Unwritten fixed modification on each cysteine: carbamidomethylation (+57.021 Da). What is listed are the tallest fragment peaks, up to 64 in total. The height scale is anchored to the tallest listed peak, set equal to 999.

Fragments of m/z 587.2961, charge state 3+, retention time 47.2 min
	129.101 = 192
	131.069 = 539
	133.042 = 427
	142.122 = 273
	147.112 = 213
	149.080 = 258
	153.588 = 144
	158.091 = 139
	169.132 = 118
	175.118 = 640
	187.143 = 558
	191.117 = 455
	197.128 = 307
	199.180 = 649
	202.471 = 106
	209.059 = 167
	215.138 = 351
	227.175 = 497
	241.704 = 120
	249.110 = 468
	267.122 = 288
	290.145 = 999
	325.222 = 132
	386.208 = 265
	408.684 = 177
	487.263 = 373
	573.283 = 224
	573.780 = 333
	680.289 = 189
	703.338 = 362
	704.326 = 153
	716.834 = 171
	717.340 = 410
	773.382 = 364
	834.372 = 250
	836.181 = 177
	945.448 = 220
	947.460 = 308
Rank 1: LTITADASTDRLPDDR - 90%
Elemental formula: C72H122N22O29 | Calculated mass: 1758.8748 Da | Bonds covered: 5 of 15 | Protein match: Putative Pytoene desaturase (NITMOv2_1425, A0A0K2GB88) | Position in protein: 337-352 | Observed mass: 1758.866 Da | Residues whose order the peaks leave open: L1-T2, T4-D10, R11-D14
Peak identities:
158.091	y1-NH3
175.118	y1
187.143	a2
197.128	b2-H2O
215.138	b2
290.145	y2
386.208	y6++
716.834	y13++
773.382	y14++

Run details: The biological material was derived from Nitrospira moscoviensis. The sample: run type: fraction series; strain: M-1; genome: NZ_CP011801.1; material: cells; medium: NOB mineral salts medium with nitrite; setting: membrane bioreactor, steady state; extract: soluble protein fraction, high pH reversed-phase fractionated; fraction: high pH fraction 8. Digestion: trypsin. Acquired on Q Exactive.